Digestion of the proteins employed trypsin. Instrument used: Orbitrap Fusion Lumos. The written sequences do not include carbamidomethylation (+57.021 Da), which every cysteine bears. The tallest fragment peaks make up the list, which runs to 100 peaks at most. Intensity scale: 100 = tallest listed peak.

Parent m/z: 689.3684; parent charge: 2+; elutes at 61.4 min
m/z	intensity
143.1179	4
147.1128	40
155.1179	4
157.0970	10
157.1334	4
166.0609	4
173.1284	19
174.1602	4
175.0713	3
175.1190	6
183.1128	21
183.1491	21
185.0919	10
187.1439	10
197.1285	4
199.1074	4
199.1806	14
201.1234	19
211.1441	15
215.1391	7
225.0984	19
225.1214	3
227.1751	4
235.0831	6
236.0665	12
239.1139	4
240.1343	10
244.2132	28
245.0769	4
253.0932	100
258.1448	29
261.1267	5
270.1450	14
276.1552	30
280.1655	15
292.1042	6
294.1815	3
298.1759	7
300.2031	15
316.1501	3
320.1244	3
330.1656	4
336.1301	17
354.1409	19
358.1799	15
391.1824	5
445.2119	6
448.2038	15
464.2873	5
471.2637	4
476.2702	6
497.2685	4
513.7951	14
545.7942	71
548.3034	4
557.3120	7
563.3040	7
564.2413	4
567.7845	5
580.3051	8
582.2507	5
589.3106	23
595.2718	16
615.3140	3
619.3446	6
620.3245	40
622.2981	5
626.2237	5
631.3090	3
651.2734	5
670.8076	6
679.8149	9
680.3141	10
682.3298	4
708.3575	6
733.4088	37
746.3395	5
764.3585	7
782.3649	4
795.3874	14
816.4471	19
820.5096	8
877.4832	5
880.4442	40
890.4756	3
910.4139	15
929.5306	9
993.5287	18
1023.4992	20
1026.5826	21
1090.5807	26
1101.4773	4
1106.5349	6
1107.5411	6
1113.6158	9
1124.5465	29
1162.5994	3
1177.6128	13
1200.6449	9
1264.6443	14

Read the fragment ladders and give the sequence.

Charge 2+ and m/z 689.3684 put the neutral mass of the precursor at 1376.722 Da.

y series, C-terminal end first, starting from the mass of water plus a proton (19.018):
y1 147.1128: +128.0950 = K
y2 276.1552: +129.0424 = E
y4 476.2702: +200.1150 = possibly L/I + S, or T + V
y5 563.3040: +87.0338 = S
y6 620.3245: +57.0205 = G
y7 733.4088: +113.0843 = L/I
y8 880.4442: +147.0354 = M(+15.99)
y9 993.5287: +113.0845 = L/I
y10 1090.5807: +97.0520 = P
y11 1177.6128: +87.0321 = S
y12 1264.6443: +87.0315 = S
From: last y ion; to: whole peptide (MH+); difference: 113.09 = L/I

Sequence with mass gaps: LSSPLM(+15.99)LGS{200.1150}EK. Leu and Ile weigh the same, so both are written L.

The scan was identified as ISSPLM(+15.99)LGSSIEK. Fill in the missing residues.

SI weighs 200.116, for the gap of 200.1150.
The whole peptide comes to 1376.722 Da, against 1376.722 measured.

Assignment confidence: secure
Matched peaks:
545.7942	y10^2
147.1128	y1
620.3245	y6
880.4442	y8
733.4088	y7
276.1552	y2
258.1448	y2-H2O
1090.5807	y10
589.3106	y11^2
183.1128	b2-H2O
1026.5826	y10-CH4SO
173.1284	a2
201.1234	b2
816.4471	y8-CH4SO
993.5287	y9
280.1655	int SPL-H2O
358.1799	int PLM(+15.99)
270.1450	b3-H2O
513.7951	y10-CH4SO^2
1264.6443	y12
1177.6128	y11
1113.6158	y11-CH4SO
929.5306	y9-CH4SO
1200.6449	y12-CH4SO
580.3051	y11-H2O^2
563.3040	y5
298.1759	int SPL
557.3120	y11-CH4SO^2
445.2119	int SPLM(+15.99)
476.2702	y4
497.2685	y9^2
330.1656	int SIE
471.2637	int PLM(+15.99)L
615.3140	int PLM(+15.99)LGS
Likely interfering peptide: DHTLDSLFGDEK [z=2] - b2 253.0932, b3 354.1409, y3 391.1824, y4 448.2038, b5 582.2507, y5 595.2718, y6 708.3575, b7 782.3649, y7 795.3874, y8 910.4139, y9 1023.4992, b10 1101.4773, y10 1124.5465